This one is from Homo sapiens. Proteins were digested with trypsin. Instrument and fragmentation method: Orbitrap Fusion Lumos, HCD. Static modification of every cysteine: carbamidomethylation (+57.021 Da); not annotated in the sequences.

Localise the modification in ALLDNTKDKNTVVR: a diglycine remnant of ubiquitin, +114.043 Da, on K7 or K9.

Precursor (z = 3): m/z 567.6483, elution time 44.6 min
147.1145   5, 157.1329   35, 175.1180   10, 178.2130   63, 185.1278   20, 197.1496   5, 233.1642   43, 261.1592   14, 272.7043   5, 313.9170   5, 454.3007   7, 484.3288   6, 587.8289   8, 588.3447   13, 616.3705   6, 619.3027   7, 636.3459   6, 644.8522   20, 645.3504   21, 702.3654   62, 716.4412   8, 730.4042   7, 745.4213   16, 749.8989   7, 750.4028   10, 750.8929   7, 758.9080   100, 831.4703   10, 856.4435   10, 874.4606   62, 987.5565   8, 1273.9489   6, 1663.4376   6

Take y6 at 716.4412 and y7 at 831.4703: this evidence fits K7 and not K9. The location is K7: ALLDNTK[+114.0429]DKNTVVR.

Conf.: very strong, 99%
Marked peaks:
157.13 → a2
175.12 → y1
185.13 → b2
587.83 → y9 2+
588.34 → y5
636.35 → y10-NH3 2+
644.85 → y10 2+
645.35 → y10 2+ isotope
702.37 → y11 2+
716.44 → y6
749.90 → y12-H2O 2+
750.40 → y12-NH3 2+
758.91 → y12 2+
831.47 → y7